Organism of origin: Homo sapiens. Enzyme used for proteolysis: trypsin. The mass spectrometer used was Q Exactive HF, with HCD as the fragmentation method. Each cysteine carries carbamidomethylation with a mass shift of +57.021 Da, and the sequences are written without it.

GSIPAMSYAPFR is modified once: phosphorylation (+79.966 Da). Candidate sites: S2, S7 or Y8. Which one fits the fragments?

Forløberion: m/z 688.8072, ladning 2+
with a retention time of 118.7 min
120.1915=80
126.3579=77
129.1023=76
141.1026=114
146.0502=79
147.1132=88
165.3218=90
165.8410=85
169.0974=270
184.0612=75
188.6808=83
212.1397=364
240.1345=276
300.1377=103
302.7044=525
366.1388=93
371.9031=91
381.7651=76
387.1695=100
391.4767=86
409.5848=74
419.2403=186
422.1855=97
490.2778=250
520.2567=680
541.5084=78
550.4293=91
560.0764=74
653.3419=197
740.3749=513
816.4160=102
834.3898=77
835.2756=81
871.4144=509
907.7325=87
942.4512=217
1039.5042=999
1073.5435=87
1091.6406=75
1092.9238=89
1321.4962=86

The answer is S2, corresponding to GS(ph)IPAMSYAPFR. For y9^2 at 520.2567, y6 at 740.3749 and y9 at 1039.5042, S2 gives a match and placement on S7 gives none. The observation of y9^2 at 520.2567, y6 at 740.3749 and y9 at 1039.5042 is consistent with S2 and inconsistent with Y8.

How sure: 0.99
Labelled peaks:
internal PA-28: 141.1026
internal PA: 169.0974
b3-98: 240.1345
internal PAM: 300.1377
internal PAMS: 387.1695
y3: 419.2403
y4: 490.2778
y9^2: 520.2567
y5: 653.3419
y6: 740.3749
y7: 871.4144
y8: 942.4512
y9: 1039.5042